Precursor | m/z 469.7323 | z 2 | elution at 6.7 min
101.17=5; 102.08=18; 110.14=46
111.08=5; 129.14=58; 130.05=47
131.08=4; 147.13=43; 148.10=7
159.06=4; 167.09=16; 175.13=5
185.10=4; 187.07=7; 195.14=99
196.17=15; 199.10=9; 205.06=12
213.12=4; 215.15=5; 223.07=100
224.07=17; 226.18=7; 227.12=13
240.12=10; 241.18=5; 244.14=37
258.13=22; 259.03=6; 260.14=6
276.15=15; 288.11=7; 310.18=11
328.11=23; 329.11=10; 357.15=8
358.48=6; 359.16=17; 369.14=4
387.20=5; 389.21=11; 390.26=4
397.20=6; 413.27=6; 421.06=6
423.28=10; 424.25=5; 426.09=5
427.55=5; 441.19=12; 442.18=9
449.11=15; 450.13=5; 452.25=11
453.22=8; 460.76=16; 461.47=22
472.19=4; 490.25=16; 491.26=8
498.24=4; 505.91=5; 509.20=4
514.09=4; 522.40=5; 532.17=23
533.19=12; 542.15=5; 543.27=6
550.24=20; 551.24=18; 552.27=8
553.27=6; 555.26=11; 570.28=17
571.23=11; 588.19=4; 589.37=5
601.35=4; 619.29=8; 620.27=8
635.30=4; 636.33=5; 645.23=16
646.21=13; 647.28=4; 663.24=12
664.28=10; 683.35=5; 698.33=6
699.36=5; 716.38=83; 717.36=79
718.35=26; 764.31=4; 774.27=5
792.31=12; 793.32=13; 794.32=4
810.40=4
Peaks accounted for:
147.13 y1 +K
276.15 y2 +E
389.21 y3 +L
490.25 y4 +T
619.29 y5 +E
310.18 y5^2+
716.38 y6 +P
223.07 b2 +[Formyl]-GH
449.11 b4 +PE
550.24 b5 +T
663.24 b6 +L
792.31 b7 +E
129.14 y1-18
258.13 y2-18
601.35 y5-18
698.33 y6-18
205.06 b2-18
532.17 b5-18
645.23 b6-18
774.27 b7-18
195.14 a2
635.30 a6
764.31 a7
460.76 prec-18^2+
110.14 immonium H
450.13 b4 M+1
Candidates, best first: {"[Formyl]-GHPETLEK": 0.85}
Precursor mass error: -0.5 ppm | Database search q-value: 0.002 | Precursor neutral mass: 937.450 Da

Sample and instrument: Organism of origin: Homo sapiens. Conditions of this sample: material: skeletal muscle biopsy; clinical group: healthy (no neuromuscular disorder); extract: whole tissue protein lysate, tryptic digest. Digestion enzyme: trypsin. Measured on Orbitrap Fusion Lumos (HCD). Low-resolution MS/MS; allow 0.5 m/z on fragment masses.